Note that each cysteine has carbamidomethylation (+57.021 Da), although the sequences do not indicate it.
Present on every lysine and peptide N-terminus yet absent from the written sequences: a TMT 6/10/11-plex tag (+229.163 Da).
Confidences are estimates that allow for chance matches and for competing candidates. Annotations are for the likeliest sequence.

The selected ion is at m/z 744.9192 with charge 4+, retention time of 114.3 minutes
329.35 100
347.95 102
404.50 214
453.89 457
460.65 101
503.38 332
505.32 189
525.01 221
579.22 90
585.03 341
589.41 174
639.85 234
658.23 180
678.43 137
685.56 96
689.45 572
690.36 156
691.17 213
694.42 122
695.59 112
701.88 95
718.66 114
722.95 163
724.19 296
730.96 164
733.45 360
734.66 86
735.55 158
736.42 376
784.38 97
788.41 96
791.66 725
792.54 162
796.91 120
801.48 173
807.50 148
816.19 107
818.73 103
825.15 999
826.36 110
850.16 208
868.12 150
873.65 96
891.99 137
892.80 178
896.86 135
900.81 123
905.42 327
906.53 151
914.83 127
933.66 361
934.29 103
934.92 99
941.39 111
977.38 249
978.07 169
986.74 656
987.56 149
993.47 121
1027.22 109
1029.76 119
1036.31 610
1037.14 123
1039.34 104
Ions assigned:
y(2): 505.32
y(8)^2: 689.45
y(11)^2: 825.15
y(12)^2: 905.42
y(13)^2: 986.74
y(14)^2: 1036.31
b(1): 329.35
b(5): 694.42
b(6): 807.50
b(9)^2: 585.03
b(14)^2: 850.16
b(15)^2: 900.81
b(17)^2: 1029.76
b(13)-H2O^2: 791.66
What it could be: {"VPPNGLVVYCGTIVTEEGKEK": "99%"}
Molecular formula: C125[13C]12H225N28[15N]3O39S
Theoretical neutral mass: 2975.6610 Da
Error: -4.5 ppm
Intensity explained: 39%

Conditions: The sample comes from Homo sapiens. Protein digestion was performed with trypsin. Acquisition details: instrument Orbitrap Fusion Lumos, fragmentation CID. Fragment masses are of low resolution, good to about 0.5 m/z.